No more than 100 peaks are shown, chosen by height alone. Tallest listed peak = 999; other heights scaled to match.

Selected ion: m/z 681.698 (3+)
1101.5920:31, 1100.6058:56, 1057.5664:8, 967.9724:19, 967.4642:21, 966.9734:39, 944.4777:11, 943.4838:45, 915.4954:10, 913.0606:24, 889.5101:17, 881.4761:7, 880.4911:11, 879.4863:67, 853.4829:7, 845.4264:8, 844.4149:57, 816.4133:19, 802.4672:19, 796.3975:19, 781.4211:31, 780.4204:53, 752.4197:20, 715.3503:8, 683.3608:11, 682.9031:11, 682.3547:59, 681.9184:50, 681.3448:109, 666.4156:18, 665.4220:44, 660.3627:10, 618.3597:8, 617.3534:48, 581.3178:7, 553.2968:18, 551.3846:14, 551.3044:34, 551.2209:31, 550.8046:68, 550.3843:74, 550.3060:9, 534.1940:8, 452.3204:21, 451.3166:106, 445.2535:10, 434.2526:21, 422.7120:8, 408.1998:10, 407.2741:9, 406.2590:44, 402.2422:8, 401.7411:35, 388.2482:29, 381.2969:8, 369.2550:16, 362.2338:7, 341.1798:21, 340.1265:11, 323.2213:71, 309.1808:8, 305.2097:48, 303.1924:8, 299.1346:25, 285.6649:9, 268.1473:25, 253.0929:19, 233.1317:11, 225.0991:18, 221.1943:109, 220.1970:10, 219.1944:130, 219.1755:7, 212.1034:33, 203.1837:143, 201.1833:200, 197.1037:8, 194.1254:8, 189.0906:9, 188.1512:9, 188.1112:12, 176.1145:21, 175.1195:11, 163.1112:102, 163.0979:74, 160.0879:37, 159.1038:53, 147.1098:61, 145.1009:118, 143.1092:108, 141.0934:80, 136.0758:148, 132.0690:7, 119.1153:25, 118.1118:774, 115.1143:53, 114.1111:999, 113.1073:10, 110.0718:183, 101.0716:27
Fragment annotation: 101.07 imm(Q), 110.07 imm(H), 113.11 reporter ion, 114.11 reporter ion, 115.11 reporter ion, 118.11 reporter ion, 119.12 reporter ion, 136.08 imm(Y), 299.13 internal-PNS, 305.21 intact tag, 340.13 internal-SHD, 401.74 y4++, 402.24 y4++ iso1, 406.26 b1, 445.25 y5++, 451.32 y1, 452.32 y1 iso1, 550.38 y2, 550.80 y7++, 551.22 internal-PNSHD, 551.30 y7++ iso1, 553.30 b2, 617.35 b3-CH4SO, 618.36 b3-CH4SO iso1, 660.36 parent-CH4SO+++, 665.42 y3, 780.42 b4-CH4SO, 781.42 b4-CH4SO iso1, 802.47 y4, 844.41 b4, 879.49 b5-CH4SO, 880.49 b5-CH4SO iso1, 889.51 y5, 943.48 b5, 1100.61 y7
Shortlist:
  [iTRAQ8plex]-TM[Oxidation]QYVPNSHDVK[iTRAQ8plex], probability 99%
Mods: an iTRAQ 8-plex tag on the N-terminus, oxidation on M2 and an iTRAQ 8-plex tag on K12
Calculated mass: 2042.0716 Da
Matched intensity: 59%
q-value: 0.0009
Measured neutral mass: 2042.072 Da
Stretches of unproven order: Q3-Y4, P6-N7

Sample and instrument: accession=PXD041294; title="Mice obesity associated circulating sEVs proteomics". Digestion: trypsin. Acquired on Q Exactive.